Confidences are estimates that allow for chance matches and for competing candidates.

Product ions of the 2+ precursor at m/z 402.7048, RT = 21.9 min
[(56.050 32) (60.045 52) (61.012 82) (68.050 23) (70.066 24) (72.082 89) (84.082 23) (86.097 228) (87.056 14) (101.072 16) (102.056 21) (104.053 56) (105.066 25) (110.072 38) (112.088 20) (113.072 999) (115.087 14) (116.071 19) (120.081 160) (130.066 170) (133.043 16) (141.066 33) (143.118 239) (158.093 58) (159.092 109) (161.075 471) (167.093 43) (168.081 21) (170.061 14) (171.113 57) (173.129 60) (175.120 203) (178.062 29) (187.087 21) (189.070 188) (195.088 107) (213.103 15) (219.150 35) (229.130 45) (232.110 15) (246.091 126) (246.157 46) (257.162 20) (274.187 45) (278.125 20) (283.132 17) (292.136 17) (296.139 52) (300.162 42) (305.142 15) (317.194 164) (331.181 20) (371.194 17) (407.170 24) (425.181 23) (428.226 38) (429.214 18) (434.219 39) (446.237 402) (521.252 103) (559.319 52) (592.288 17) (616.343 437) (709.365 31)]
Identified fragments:
86.097	imm(L/I)
102.056	imm(E)
104.053	imm(M)
112.088	imm(R-NH3)
143.118	internal GI-CO
158.093	y1-NH3
161.075	a2
171.113	internal GI
175.120	y1
189.070	b2
229.130	y2-NH3
246.091	b3
246.157	y2
317.194	y3
371.194	internal GIEA
428.226	y4-H2O
429.214	y4-NH3
446.237	y4
559.319	y5
616.343	y6
Potential peptides:
- GMGIEAAR, 99%
Modified residues: none
Chemical formula: C32H57N11O11S
Error: -1.1 ppm
Matched intensity: 51%
Bond coverage: 6 of 7
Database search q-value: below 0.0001
From protein: Mannitol dehydrogenase (FUG_LOCUS170439, Q86ZP3)
Protein positions: 32-39
Protein's organism: Gibberella zeae
Observed mass: 803.395 Da
Order not fixed by the main ion series: G1-M2
Probable second peptide in the scan: GHTEWASC[Carbamidomethyl]VR (3+), giving b2 195.088, y2 274.187, b3 296.139, b4 425.181, y3 434.219, y4 521.252, y5 592.288

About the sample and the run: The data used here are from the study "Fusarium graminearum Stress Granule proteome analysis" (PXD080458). Organism(s): Fusarium graminearum. Sample conditions: extract: stress granule-enriched fraction. Proteins were proteolysed with trypsin. Tandem mass spectra were obtained on Q Exactive.